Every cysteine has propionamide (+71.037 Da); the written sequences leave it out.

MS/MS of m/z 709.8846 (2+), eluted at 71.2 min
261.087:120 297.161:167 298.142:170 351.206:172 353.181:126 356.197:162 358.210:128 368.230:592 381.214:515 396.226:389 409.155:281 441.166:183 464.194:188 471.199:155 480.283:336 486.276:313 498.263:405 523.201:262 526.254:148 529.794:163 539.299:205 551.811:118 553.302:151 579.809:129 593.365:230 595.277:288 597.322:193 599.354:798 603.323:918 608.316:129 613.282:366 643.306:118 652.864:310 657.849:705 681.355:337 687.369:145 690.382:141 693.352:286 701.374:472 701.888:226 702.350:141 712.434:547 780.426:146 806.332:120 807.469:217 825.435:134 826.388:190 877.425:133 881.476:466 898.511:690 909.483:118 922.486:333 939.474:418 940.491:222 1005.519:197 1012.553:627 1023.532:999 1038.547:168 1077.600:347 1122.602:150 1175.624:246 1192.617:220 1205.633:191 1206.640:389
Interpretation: NVT(-h2o)VTDVDIVFSK (fairly high)
Chemical formula: C64H103N15O21
Share of listed intensity explained: 41%
Taxon: Homo sapiens
Ion assignments: 1023.532 is y_9 | 603.323 is y_11²⁺ | 368.230 is a_4 | 381.214 is y_3 | 701.374 is parent-NH3²⁺ | 939.474 is b_9 | 396.226 is b_4 | 480.283 is y_4 | 922.486 is y_8 | 652.864 is y_12²⁺ | 595.277 is b_6-NH3 | 693.352 is b_7-H2O | 593.365 is y_5 | 807.469 is y_7 | 1005.519 is y_9-H2O | 1205.633 is y_11 | 826.388 is b_8 | 1038.547 is b_10 | 297.161 is b_3 | 553.302 is y_10-NH3²⁺ | 1122.602 is y_10 | 690.382 is y_6-H2O

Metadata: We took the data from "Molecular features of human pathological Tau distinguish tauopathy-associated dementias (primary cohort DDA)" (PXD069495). Organism of origin: Homo sapiens. Recorded for this sample: material: cerebral cortex; clinical group: chronic traumatic encephalopathy; extract: sarkosyl-insoluble fraction. Proteolytic enzyme: trypsin. Spectra from timsTOF Pro.